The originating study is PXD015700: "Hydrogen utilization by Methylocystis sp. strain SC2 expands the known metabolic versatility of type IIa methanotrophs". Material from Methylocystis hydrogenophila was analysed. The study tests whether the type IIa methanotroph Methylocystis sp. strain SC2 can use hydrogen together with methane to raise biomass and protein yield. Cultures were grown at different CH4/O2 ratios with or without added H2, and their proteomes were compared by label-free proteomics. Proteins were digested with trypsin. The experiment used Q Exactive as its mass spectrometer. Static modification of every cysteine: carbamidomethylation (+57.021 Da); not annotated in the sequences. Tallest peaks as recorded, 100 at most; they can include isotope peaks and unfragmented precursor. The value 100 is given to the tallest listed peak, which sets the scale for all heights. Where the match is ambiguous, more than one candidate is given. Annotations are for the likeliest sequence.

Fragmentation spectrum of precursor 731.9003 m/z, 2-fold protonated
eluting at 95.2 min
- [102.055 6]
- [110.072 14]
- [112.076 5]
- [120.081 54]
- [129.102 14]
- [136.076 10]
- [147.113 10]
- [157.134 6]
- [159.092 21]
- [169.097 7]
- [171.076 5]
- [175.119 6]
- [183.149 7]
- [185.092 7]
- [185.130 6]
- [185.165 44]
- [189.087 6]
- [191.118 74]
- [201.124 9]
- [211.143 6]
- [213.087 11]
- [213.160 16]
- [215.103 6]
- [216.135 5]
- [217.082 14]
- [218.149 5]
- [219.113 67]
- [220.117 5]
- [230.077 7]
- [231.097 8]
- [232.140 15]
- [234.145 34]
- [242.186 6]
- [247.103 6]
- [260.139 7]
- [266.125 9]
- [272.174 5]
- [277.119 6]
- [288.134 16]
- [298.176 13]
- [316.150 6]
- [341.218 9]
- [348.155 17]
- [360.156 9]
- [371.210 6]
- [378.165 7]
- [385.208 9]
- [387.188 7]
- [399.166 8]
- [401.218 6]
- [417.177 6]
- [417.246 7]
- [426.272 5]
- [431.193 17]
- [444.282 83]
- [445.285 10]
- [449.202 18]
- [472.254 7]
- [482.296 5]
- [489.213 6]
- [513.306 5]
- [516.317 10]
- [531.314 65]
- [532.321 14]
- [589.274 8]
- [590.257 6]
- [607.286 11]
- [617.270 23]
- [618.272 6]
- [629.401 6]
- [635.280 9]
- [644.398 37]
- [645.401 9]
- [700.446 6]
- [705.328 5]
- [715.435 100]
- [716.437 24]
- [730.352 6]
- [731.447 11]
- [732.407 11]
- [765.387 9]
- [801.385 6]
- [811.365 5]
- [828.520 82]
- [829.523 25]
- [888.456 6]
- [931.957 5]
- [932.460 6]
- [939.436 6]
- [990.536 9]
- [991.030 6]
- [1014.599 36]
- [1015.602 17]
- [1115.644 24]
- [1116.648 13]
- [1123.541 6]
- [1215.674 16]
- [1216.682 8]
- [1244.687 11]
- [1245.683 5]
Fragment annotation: 147.11 [y1]; 234.15 [y2]; 444.28 [y4]; 531.31 [y5]; 644.40 [y6]; 715.44 [y7]; 828.52 [y8]; 1014.60 [y9]; 1115.64 [y10]; 1244.69 [y11]; 219.11 [b2]; 348.16 [b3]; 449.20 [b4]; 635.28 [b5]; 129.10 [y1-H2O]; 216.14 [y2-H2O]; 426.27 [y4-H2O]; 513.31 [y5-H2O]; 431.19 [b4-H2O]; 617.27 [b5-H2O]; 801.39 [b7-H2O]; 191.12 [a2]; 607.29 [a5]; 157.13 [int(IA-CO)]; 183.15 [int(PI-CO)]; 185.09 [int(SP)]; 185.13 [int(IA)]; 201.12 [int(IS)]; 211.14 [int(PI)]; 213.09 [int(ET-H2O)]; 231.10 [int(ET)]; 260.14 [int(TW-CO)]; 277.12 [int(FE)]; 288.13 [int(TW)]; 298.18 [int(ISP)]; 360.16 [int(FET-H2O)]; 371.21 [int(WIA)]; 378.17 [int(FET)]; 385.21 [int(SPIS)]; 399.17 [int(ETW-H2O)]; 401.22 [int(TWI)]; 417.18 [int(ETW)]; 472.25 [int(TWIA)]; 102.06 [immonium E]; 120.08 [immonium F]; 159.09 [immonium W]; 220.12 [b2 13C]; 445.29 [y4 13C]; 532.32 [y5 13C]; 618.27 [b5-H2O 13C]; 645.40 [y6 13C]; 716.44 [y7 13C]; 829.52 [y8 13C]; 1015.60 [y9 13C]; 1116.65 [y10 13C]; 1245.68 [y11 13C]
Candidate: AFETWIAISPISK, 60% / AFETWIAISPLSK, 35%